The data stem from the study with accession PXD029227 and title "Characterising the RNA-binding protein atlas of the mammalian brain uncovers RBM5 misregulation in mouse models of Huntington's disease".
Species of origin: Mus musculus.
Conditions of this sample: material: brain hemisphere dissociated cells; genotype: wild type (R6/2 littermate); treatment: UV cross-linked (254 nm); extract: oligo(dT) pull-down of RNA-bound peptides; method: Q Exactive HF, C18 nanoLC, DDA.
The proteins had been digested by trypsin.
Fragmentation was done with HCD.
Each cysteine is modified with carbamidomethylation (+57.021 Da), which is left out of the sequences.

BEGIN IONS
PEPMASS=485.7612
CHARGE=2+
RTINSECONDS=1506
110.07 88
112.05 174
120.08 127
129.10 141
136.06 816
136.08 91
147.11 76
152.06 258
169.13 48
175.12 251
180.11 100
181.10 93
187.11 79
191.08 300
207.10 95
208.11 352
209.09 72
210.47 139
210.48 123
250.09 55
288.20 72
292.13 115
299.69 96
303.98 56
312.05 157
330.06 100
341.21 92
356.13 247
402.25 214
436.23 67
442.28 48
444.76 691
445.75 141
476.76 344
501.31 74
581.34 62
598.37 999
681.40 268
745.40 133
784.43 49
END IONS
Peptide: QPM(ox)PVNIR (99%)
Chemical formula: C41H71N13O12S; Monoisotopic mass: 969.5066 Da; Intensity explained: 42%; Bond coverage: 6 of 7; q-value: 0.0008; Organism: Mus musculus; Precursor neutral mass: 969.508 Da; Order not shown by the fragments: Q1-P2
Assigned peaks:
y1	175.12
b2-18	208.11
b2-17	209.09
y2	288.20
y5^2	299.69
b3-17	356.13
y3	402.25
precursor-18^2	476.76
y4	501.31
y5-17	581.34
y5	598.37
y6-64	681.40
y6	745.40